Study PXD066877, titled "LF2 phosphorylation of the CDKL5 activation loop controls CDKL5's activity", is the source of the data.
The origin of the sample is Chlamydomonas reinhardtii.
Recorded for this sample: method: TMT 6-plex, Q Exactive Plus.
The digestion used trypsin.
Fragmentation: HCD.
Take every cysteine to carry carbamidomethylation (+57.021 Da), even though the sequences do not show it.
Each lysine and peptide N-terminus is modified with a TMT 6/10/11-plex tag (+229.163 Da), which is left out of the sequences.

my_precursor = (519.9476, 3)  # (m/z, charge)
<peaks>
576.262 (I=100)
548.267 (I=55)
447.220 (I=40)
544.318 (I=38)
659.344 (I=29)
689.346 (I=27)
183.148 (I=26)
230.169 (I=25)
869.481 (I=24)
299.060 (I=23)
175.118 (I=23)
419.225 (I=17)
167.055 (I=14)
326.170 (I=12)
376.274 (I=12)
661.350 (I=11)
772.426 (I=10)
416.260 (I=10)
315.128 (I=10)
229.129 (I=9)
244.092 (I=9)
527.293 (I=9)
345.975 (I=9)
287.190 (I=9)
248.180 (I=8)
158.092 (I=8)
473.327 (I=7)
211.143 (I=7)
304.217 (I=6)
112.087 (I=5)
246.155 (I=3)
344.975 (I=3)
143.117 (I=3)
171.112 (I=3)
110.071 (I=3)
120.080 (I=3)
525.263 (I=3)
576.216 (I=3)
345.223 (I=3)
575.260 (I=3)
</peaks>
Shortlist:
1) GCELPLDQAVAR	99%
Mods: only the fixed ones | Explained intensity: 85% | Backbone bonds with an ion: 11 of 11
Fragment annotation: 576.262 (b3) | 548.267 (a3) | 447.220 (b2) | 544.318 (y5) | 659.344 (y6) | 689.346 (b4) | 183.148 (internal LP-CO) | 230.169 (tag ion) | 869.481 (y8) | 175.118 (y1) | 419.225 (a2) | 326.170 (internal PLD) | 661.350 (a4) | 772.426 (y7) | 416.260 (y4) | 315.128 (internal DQA) | 229.129 (y2-NH3) | 244.092 (internal DQ) | 527.293 (y5-NH3) | 287.190 (b1) | 158.092 (y1-NH3) | 211.143 (internal LP) | 112.087 (Imm-R-NH3) | 246.155 (y2) | 143.117 (internal AV-CO) | 171.112 (internal AV) | 525.263 (internal PLDQA) | 345.223 (y3)